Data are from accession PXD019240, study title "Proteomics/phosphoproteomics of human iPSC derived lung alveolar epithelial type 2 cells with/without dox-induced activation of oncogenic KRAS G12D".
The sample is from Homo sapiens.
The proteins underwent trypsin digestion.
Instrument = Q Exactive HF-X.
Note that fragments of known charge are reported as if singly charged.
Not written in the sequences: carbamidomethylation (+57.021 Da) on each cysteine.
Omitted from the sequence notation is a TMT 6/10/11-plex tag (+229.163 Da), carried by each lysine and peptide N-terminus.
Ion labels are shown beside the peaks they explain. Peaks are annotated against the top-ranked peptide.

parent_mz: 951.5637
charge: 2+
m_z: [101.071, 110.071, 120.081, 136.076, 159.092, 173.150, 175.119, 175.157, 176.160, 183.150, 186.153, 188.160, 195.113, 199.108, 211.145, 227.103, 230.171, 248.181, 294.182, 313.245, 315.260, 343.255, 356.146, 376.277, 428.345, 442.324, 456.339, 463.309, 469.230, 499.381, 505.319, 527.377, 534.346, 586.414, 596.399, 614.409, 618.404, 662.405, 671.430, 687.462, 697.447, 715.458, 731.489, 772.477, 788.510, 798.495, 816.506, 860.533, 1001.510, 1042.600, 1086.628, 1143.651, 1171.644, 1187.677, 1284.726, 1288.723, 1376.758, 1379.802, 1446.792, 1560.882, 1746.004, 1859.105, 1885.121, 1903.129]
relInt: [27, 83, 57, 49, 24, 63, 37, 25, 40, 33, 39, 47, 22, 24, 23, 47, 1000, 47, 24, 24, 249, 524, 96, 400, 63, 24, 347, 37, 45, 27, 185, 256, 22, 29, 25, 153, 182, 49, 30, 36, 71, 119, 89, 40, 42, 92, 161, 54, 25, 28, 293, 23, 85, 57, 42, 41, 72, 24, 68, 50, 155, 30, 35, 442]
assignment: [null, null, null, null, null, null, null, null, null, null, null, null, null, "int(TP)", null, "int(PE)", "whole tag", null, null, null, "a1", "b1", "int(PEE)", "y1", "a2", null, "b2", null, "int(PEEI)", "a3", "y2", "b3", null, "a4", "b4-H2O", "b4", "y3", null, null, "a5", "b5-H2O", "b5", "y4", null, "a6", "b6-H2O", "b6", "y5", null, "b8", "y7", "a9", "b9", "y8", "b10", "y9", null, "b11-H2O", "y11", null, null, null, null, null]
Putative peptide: LLASTTPEEILEK
Chance of being right: 0.99
Elemental formula: C80[13C]8H150N16[15N]2O27; Monoisotopic mass: 1901.1127 Da; Precursor error: +0.1 ppm; Explained intensity: 75%; Cleavages seen: 11 of 12; Order not fixed by the main ion series: P7-E8